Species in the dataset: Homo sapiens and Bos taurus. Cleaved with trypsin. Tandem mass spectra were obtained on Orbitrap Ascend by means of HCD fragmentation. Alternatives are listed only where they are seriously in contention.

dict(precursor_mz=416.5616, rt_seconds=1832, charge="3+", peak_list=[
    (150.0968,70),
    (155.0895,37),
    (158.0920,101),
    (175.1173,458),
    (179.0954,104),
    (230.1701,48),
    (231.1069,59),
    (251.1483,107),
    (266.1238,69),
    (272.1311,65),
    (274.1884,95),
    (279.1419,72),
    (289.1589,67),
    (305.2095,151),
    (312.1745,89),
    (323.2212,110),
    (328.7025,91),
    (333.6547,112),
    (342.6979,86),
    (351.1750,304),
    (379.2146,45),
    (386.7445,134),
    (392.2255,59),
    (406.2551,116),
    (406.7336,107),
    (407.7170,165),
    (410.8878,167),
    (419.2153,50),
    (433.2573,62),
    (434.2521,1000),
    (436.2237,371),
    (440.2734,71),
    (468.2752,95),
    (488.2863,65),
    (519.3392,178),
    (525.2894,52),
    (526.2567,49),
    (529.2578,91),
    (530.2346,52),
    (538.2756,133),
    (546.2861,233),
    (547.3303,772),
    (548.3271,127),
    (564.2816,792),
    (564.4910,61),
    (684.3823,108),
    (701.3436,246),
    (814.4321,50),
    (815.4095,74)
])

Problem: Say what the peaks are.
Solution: 158.09 = y1-NH3; 175.12 = y1; 251.15 = internal IH; 266.12 = internal HQ; 272.13 = y2-NH3; 289.16 = y2; 305.21 = intact tag; 342.70 = b3 2+; 351.18 = y5 2+; 406.26 = a1; 406.73 = b4 2+; 407.72 = y6 2+; 410.89 = parent-NH3 3+; 434.25 = b1; 436.22 = y3; 519.34 = a2; 547.33 = b2; 564.28 = y4; 684.38 = b3; 701.34 = y5; 814.43 = y6

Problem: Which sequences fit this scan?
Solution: (tmtpro)-EIHQFNR
Estimated probability: 0.99

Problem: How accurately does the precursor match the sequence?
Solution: The calculated m/z equals 416.5654; accordingly, the error equals -9.1 ppm.

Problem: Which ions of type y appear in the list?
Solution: y1, y2, y3, y4, y5 and y6.